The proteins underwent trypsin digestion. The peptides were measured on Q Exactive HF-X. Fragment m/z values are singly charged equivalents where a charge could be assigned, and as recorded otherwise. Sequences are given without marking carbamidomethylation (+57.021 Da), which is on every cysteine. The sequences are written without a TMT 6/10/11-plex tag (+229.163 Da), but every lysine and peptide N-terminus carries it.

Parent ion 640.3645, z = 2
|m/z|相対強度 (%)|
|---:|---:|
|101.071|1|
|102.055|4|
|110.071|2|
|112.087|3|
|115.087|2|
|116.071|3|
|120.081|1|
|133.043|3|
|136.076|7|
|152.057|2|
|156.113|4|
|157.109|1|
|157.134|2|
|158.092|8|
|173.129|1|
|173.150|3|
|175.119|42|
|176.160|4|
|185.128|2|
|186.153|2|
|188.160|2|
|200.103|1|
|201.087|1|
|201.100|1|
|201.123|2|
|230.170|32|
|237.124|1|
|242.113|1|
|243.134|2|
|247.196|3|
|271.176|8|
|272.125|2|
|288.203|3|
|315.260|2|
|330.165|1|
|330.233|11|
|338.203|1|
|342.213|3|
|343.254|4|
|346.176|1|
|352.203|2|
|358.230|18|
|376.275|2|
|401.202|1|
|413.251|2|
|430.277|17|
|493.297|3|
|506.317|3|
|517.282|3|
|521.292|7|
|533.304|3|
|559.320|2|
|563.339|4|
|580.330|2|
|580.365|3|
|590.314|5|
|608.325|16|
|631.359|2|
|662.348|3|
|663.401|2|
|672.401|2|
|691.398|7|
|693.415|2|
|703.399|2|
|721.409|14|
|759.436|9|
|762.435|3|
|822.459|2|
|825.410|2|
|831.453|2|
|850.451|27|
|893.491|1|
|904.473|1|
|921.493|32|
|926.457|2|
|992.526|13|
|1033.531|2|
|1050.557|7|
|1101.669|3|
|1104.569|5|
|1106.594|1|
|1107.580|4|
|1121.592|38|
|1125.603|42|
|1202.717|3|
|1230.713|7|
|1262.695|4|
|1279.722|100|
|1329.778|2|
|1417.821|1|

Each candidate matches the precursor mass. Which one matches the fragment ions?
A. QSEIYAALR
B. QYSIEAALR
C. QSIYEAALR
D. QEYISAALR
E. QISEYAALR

The answer is B, QYSIEAALR. The matched b and y ions number 7 for A, 13 for B, 9 for C, 7 for D and 7 for E.

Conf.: 0.99
Marked peaks: 101.071 = immonium Q | 102.055 = immonium E | 112.087 = immonium R-NH3 | 136.076 = immonium Y | 157.109 = y1-H2O | 157.134 = int(AL-CO) | 158.092 = y1-NH3 | 173.129 = int(SI-CO) | 175.119 = y1 | 185.128 = int(AL) | 201.087 = int(EA) | 201.123 = int(SI) | 230.170 = whole tag | 243.134 = int(IE) | 271.176 = y2-NH3 | 272.125 = int(EAA) | 288.203 = y2 | 330.165 = int(SIE) | 330.233 = a1 | 342.213 = y3-NH3 | 358.230 = b1 | 401.202 = int(SIEA) | 413.251 = y4-NH3 | 430.277 = y4 | 493.297 = a2 | 521.292 = b2 | 559.320 = y5 | 580.330 = a3 | 590.314 = b3-H2O | 608.325 = b3 | 631.359 = parent-H2O(2+) | 672.401 = y6 | 693.415 = a4 | 703.399 = b4-H2O | 721.409 = b4 | 759.436 = y7 | 822.459 = a5 | 850.451 = b5 | 893.491 = a6 | 921.493 = b6 | 992.526 = b7 | 1279.722 = parent